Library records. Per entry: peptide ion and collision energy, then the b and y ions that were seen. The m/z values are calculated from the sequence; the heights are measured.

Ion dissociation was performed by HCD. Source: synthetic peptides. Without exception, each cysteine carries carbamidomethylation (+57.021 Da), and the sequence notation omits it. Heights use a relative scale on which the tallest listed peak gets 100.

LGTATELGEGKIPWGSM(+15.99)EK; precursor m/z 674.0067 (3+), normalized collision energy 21
171.113 (rel. 26.5) (b2)
272.160 (rel. 17.2) (b3)
343.198 (rel. 8.5) (b4)
425.692 (rel. 92.8) (y7(2+))
444.245 (rel. 9.2) (b5)
482.234 (rel. 13.8) (y8(2+))
529.280 (rel. 17.7) (b11(2+))
573.288 (rel. 15.3) (b6)
574.792 (rel. 17.5) (y10(2+))
585.822 (rel. 43.4) (b12(2+))
634.348 (rel. 11.8) (b13(2+))
639.313 (rel. 18.2) (y11(2+))
667.824 (rel. 68.5) (y12(2+))
724.366 (rel. 41.2) (y13(2+))
788.887 (rel. 59.0) (y14(2+))
839.411 (rel. 91.5) (y15(2+))
850.376 (rel. 100.0) (y7)
874.930 (rel. 51.0) (y16(2+))
925.454 (rel. 58.6) (y17(2+))
953.964 (rel. 63.4) (y18(2+))
1057.552 (rel. 16.4) (b11)
1170.636 (rel. 39.4) (b12)

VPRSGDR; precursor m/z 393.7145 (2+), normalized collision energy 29
175.119 (rel. 100.0) (y1)
197.128 (rel. 25.9) (b2)
344.180 (rel. 39.3) (y6(2+))
434.199 (rel. 19.7) (y4)
612.310 (rel. 48.2) (b6)

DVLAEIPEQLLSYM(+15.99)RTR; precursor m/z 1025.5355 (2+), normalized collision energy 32
175.119 (rel. 41.6) (y1)
215.103 (rel. 37.9) (b2)
276.167 (rel. 8.6) (y2)
328.187 (rel. 68.8) (b3)
399.224 (rel. 56.5) (b4)
528.266 (rel. 100.0) (b5)
579.303 (rel. 5.4) (y4)
592.316 (rel. 26.8) (y9(2+))
641.350 (rel. 21.3) (b6)
705.364 (rel. 38.1) (y11(2+))
761.906 (rel. 44.5) (y12(2+))
826.427 (rel. 7.1) (y13(2+))
829.398 (rel. 6.8) (y6)
861.946 (rel. 11.1) (y14(2+))
918.488 (rel. 29.7) (y15(2+))
968.022 (rel. 89.9) (y16(2+))
995.504 (rel. 4.9) (b9)
1108.589 (rel. 5.1) (b10)
1308.705 (rel. 6.3) (b12)
1409.721 (rel. 33.1) (y11)

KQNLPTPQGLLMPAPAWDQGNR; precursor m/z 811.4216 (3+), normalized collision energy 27
175.119 (rel. 2.1) (y1)
346.183 (rel. 2.0) (y3)
472.223 (rel. 34.5) (y8(2+))
474.242 (rel. 12.6) (y4)
482.764 (rel. 4.2) (b9(2+))
484.288 (rel. 14.2) (b4)
507.741 (rel. 2.3) (y9(2+))
539.306 (rel. 8.9) (b10(2+))
556.268 (rel. 19.5) (y10(2+))
589.269 (rel. 5.3) (y5)
595.848 (rel. 8.5) (b11(2+))
621.788 (rel. 5.6) (y11(2+))
661.368 (rel. 5.0) (b12(2+))
682.388 (rel. 7.0) (b6)
775.348 (rel. 10.1) (y6)
846.385 (rel. 4.4) (y7)
943.438 (rel. 37.9) (y8)
964.521 (rel. 7.5) (b9)
1014.475 (rel. 9.1) (y9)
1077.605 (rel. 14.3) (b10)
1111.528 (rel. 100.0) (y10)
1190.689 (rel. 14.0) (b11)
1242.568 (rel. 13.5) (y11)
1321.730 (rel. 12.7) (b12)
1355.652 (rel. 3.7) (y12)
1489.820 (rel. 2.1) (b14)

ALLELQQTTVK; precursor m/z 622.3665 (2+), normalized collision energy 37
147.113 (rel. 17.0) (y1)
185.128 (rel. 100.0) (b2)
246.181 (rel. 13.1) (y2)
298.213 (rel. 21.2) (b3)
347.229 (rel. 20.8) (y3)
409.243 (rel. 5.3) (y7(2+))
427.255 (rel. 10.6) (b4)
448.277 (rel. 33.4) (y4)
576.335 (rel. 29.5) (y5)
704.394 (rel. 33.5) (y6)
817.478 (rel. 64.1) (y7)
946.520 (rel. 53.3) (y8)
1059.604 (rel. 27.9) (y9)

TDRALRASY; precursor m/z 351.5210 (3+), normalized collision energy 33
182.081 (rel. 84.6) (y1)
217.082 (rel. 4.3) (b2)
269.113 (rel. 21.6) (y2)
357.206 (rel. 64.3) (b6(2+))
373.183 (rel. 13.6) (b3)
392.725 (rel. 10.6) (b7(2+))
418.741 (rel. 58.8) (y7(2+))
436.241 (rel. 24.5) (b8(2+))
444.220 (rel. 4.7) (b4)
476.254 (rel. 100.0) (y8(2+))
496.251 (rel. 20.8) (y4)
557.304 (rel. 9.2) (b5)
609.336 (rel. 14.1) (y5)
680.373 (rel. 22.0) (y6)

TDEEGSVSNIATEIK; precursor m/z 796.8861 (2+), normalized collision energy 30
147.113 (rel. 28.7) (y1)
217.082 (rel. 88.4) (b2)
260.197 (rel. 24.8) (y2)
346.124 (rel. 58.3) (b3)
389.239 (rel. 14.7) (y3)
475.167 (rel. 16.7) (b4)
490.287 (rel. 28.3) (y4)
561.324 (rel. 46.9) (y5)
674.408 (rel. 10.6) (y6)
875.483 (rel. 100.0) (y8)
974.552 (rel. 33.2) (y9)
1061.584 (rel. 24.4) (y10)
1118.605 (rel. 92.0) (y11)
1247.648 (rel. 25.4) (y12)

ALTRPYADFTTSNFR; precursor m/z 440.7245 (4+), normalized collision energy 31
175.119 (rel. 76.2) (y1)
185.128 (rel. 53.7) (b2)
322.187 (rel. 35.1) (y2)
436.230 (rel. 50.1) (y3)
442.277 (rel. 9.1) (b4)
518.267 (rel. 59.2) (b9(2+))
523.262 (rel. 73.8) (y4)
624.310 (rel. 100.0) (y5)
702.393 (rel. 13.9) (b6)
725.358 (rel. 38.9) (y6)
872.426 (rel. 8.2) (y7)
888.457 (rel. 59.2) (b8)

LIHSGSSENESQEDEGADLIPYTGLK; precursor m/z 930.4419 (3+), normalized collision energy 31
147.113 (rel. 2.6) (y1)
227.175 (rel. 0.9) (b2)
260.197 (rel. 1.2) (y2)
317.218 (rel. 8.0) (y3)
339.695 (rel. 1.3) (y6(2+))
364.234 (rel. 6.7) (b3)
418.266 (rel. 12.5) (y4)
451.266 (rel. 2.6) (b4)
463.222 (rel. 1.8) (b9(2+))
527.744 (rel. 3.8) (b10(2+))
571.260 (rel. 2.6) (b11(2+))
581.329 (rel. 3.8) (y5)
595.320 (rel. 3.6) (b6)
678.382 (rel. 100.0) (y6)
682.352 (rel. 1.8) (b7)
699.810 (rel. 2.0) (b13(2+))
757.324 (rel. 2.6) (b14(2+))
791.466 (rel. 14.3) (y7)
811.394 (rel. 7.1) (b8)
821.845 (rel. 1.1) (b15(2+))
850.356 (rel. 1.7) (b16(2+))
904.550 (rel. 9.0) (y8)
925.437 (rel. 7.9) (b9)
943.388 (rel. 1.4) (b18(2+))
1019.577 (rel. 13.9) (y9)
1054.480 (rel. 15.3) (b10)
1054.487 (rel. 15.3) (y19(2+))
1090.614 (rel. 5.9) (y10)
1141.512 (rel. 7.4) (b11)
1141.519 (rel. 7.4) (y21(2+))
1147.636 (rel. 13.1) (y11)
1269.571 (rel. 4.8) (b12)
1276.678 (rel. 2.5) (y12)
1391.705 (rel. 4.3) (y13)
1398.613 (rel. 3.7) (b13)
1513.640 (rel. 1.9) (b14)
1642.683 (rel. 1.4) (b15)